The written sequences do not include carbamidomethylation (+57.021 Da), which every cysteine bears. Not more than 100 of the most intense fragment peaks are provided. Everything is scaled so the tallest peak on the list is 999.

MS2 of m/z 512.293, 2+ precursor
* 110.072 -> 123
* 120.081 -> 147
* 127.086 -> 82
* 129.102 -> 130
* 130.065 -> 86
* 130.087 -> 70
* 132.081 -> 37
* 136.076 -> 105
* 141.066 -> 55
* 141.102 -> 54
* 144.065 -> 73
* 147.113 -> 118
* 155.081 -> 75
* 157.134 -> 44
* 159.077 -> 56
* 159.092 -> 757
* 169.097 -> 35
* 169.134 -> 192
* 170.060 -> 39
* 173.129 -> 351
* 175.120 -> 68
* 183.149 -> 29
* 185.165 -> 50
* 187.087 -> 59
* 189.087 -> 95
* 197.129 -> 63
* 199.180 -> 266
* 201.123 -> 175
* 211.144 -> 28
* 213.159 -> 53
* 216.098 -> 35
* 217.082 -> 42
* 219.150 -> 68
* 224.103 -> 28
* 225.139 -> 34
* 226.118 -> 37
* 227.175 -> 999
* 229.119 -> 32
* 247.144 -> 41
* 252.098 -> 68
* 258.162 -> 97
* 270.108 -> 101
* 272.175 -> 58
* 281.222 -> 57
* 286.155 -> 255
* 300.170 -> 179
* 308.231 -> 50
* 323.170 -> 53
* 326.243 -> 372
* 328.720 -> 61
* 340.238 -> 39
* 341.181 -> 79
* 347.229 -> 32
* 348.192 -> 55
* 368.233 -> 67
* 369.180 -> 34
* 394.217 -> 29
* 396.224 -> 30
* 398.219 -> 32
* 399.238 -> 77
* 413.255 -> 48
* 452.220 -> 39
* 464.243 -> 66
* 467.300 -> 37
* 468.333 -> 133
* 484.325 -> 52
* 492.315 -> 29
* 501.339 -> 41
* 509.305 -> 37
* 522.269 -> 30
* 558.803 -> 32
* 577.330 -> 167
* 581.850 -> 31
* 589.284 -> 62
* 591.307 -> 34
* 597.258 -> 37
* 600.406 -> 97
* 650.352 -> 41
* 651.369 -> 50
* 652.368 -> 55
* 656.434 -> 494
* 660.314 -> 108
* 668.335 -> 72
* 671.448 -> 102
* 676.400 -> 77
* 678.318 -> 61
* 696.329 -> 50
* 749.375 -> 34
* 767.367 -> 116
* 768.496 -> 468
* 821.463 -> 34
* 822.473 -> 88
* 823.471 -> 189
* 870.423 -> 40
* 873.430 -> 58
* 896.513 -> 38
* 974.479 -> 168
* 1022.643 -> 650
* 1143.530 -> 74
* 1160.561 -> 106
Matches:
1. SIFVLSTTR (confidence 90%)
Modifications: none; Elemental formula: C46H78N12O14; Theoretical neutral mass: 1022.5760 Da; Bonds covered: 5 of 8; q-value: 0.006; Measured neutral mass: 1022.571 Da
Marked peaks:
120.081 → imm F
173.129 → a2
175.120 → y1
201.123 → b2
348.192 → b3
464.243 → y4
577.330 → y5
676.400 → y6
823.471 → y7

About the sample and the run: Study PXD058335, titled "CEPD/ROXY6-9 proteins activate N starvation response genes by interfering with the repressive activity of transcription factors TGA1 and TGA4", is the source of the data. Origin (species): Arabidopsis thaliana. The protein sample was treated with trypsin for digestion. Source instrument: Q Exactive HF. Where isotope peaks gave a fragment's charge, it was converted to its singly charged m/z.